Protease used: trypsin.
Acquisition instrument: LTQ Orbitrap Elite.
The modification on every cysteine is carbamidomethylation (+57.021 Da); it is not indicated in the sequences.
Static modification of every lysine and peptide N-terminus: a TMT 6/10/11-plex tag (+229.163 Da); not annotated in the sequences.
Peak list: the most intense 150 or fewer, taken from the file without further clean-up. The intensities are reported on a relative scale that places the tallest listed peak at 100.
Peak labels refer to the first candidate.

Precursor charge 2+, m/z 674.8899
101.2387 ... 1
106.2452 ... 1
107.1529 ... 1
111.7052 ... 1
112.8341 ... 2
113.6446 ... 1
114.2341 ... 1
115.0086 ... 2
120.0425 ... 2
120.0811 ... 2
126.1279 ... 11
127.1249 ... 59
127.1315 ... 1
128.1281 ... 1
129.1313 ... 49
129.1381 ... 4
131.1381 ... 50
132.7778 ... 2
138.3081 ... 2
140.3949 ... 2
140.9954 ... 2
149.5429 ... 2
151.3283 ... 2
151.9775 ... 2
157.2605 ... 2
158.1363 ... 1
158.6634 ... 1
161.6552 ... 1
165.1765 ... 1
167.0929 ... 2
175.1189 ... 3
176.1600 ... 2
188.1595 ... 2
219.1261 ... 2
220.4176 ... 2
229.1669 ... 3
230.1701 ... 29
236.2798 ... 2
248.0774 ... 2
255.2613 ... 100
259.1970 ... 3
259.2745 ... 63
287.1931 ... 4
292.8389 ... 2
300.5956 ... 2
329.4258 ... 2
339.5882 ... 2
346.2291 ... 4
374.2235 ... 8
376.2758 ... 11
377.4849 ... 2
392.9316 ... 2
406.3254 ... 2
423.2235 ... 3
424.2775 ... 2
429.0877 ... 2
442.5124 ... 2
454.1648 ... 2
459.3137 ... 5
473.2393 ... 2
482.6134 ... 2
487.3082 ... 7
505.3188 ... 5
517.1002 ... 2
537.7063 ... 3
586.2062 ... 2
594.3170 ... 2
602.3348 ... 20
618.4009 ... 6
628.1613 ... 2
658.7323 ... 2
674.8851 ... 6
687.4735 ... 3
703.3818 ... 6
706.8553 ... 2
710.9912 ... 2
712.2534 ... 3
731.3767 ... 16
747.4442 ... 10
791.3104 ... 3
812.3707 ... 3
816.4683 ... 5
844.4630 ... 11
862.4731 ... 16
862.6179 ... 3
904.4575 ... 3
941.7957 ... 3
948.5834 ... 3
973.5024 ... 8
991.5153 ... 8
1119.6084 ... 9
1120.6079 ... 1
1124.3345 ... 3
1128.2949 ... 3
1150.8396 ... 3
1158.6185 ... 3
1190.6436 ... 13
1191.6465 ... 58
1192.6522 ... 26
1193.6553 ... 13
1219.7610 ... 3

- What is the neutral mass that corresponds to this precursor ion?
  Subtract 1.00728 from the m/z and multiply the result by 2: 1347.765 Da.

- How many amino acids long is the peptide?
  Its length is 8 residues.

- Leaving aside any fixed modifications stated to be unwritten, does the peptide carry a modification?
  Nope.

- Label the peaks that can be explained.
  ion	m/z
tag reporter	127.1249
tag reporter	131.1381
tag reporter	129.1313
intact tag	230.1701
b4	602.3348
b5	731.3767
y5	862.4731
y1	376.2758
b6	844.4630
tag reporter	126.1279
y4	747.4442
b7	973.5024
b2	374.2235
b3	487.3082
prec^2	674.8851
y3	618.4009
a5	703.3818
a3	459.3137
y2	505.3188
a6	816.4683
a2	346.2291
b1	287.1931
tag reporter	129.1381
a1	259.1970
y5-NH3^2	423.2235
tag reporter	127.1315
tag reporter	128.1281

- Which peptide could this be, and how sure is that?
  {"GSIDELEK": "99%"}